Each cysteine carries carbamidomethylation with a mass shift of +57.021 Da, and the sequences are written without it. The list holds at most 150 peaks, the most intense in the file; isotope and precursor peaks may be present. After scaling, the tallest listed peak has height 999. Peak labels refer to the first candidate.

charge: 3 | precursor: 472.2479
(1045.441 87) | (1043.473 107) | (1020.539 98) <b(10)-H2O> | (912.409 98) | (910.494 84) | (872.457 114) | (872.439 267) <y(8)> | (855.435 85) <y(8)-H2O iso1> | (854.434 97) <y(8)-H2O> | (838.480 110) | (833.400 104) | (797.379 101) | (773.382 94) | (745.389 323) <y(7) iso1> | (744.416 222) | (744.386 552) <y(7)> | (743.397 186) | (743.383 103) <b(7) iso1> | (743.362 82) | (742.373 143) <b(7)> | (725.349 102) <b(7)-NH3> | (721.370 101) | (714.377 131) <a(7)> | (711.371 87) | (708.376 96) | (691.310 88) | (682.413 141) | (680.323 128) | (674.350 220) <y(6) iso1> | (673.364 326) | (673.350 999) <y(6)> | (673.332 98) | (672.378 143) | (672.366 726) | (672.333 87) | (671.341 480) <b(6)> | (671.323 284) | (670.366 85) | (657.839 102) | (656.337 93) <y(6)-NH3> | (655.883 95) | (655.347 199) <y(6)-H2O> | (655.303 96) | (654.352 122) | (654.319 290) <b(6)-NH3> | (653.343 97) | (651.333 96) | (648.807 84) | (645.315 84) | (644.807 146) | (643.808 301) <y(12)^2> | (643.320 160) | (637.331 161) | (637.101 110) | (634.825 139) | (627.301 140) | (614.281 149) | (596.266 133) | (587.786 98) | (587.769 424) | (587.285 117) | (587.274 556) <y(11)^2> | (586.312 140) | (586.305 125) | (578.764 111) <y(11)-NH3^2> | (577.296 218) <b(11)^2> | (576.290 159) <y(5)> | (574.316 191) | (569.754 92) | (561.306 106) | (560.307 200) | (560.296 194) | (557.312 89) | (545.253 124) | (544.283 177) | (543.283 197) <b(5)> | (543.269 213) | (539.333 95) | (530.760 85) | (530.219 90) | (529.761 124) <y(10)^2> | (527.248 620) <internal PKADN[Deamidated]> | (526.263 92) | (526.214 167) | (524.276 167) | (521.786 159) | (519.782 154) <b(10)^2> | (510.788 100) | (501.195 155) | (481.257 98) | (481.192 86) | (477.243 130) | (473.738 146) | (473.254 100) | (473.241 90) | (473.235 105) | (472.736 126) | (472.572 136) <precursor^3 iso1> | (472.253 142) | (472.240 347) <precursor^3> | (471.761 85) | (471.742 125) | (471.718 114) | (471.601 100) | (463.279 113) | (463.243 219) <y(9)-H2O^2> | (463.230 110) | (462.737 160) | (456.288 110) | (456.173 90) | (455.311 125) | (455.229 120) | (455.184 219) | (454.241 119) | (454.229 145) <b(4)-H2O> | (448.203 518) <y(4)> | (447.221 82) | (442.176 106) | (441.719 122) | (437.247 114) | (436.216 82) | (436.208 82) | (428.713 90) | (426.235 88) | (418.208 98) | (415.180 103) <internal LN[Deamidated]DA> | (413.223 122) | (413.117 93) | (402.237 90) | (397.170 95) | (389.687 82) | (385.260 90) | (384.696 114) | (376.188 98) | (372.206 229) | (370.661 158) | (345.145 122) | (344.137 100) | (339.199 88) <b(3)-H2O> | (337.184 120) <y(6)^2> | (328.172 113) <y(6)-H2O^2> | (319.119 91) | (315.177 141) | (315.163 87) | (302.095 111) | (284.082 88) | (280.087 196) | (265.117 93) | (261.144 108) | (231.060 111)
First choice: KLN[Deamidated]DAQAPKADN[Deamidated]K [98%]
Mods: deamidation on N3 and deamidation on N12 | Chemical formula: C59H99N17O23 | Calculated monoisotopic mass: 1413.7100 Da | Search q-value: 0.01 | Taxon: Staphylococcus aureus | Precursor neutral mass: 1413.722 Da | Order taken from the database: D4-A5, N12-K13

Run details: The biological material was derived from Candidatus Lokiarchaeum ossiferum. Enzyme used for proteolysis: trypsin. Source instrument: timsTOF HT.